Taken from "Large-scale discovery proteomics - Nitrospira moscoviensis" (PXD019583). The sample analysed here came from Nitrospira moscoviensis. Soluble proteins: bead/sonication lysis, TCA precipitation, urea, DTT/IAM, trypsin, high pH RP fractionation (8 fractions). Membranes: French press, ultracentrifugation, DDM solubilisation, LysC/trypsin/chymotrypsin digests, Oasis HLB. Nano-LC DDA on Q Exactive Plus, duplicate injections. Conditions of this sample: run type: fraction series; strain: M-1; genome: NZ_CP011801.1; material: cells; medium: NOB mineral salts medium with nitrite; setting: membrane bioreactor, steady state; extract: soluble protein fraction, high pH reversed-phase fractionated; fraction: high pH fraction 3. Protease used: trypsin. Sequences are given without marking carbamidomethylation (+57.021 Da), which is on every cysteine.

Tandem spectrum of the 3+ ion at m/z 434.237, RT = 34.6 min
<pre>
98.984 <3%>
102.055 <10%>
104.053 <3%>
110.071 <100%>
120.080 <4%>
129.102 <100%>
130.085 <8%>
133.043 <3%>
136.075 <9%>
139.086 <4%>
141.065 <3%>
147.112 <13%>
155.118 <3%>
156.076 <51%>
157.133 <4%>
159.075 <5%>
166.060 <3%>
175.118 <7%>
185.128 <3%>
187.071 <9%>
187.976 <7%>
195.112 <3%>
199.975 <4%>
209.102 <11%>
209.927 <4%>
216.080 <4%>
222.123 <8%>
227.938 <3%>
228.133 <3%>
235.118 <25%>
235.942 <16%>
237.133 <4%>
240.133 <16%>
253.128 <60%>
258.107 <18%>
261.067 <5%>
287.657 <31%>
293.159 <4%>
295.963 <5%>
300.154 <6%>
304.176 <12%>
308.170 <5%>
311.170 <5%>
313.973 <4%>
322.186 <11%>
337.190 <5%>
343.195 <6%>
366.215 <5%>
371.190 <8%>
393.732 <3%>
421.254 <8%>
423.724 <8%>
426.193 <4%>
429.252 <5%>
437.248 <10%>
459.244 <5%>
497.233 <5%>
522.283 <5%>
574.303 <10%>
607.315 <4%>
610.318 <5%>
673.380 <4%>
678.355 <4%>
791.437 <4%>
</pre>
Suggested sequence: EKADALVHALPH (0.99)
Monoisotopic mass: 1299.6935 Da | Cleavages seen: 9 of 11 | Organism: Nitrospira moscoviensis | Measured neutral mass: 1299.689 Da | Order not shown by the fragments: E1-K2, A3-D4
Assignments:
ion	m/z
a1+	102.055
imm. H	110.071
y1+	156.076
internal AL-CO	157.133
internal AD-CO	159.075
internal AL	185.128
internal AD	187.071
internal HA	209.102
y2-H2O+	235.118
internal VH	237.133
b2-H2O+	240.133
y2+	253.128
internal ADA	258.107
y5++	287.657
internal DAL	300.154
internal VHA	308.170
b3-H2O+	311.170
internal HAL	322.186
y6++	337.190
y3+	366.215
internal ADAL	371.190
y7++	393.732
internal ALVH	421.254
b8-H2O++	423.724
b4-H2O+	426.193
y8++	429.252
y4+	437.248
b9-H2O++	459.244
b5-H2O+	497.233
y10++	522.283
y5+	574.303
b6-H2O+	610.318
y6+	673.380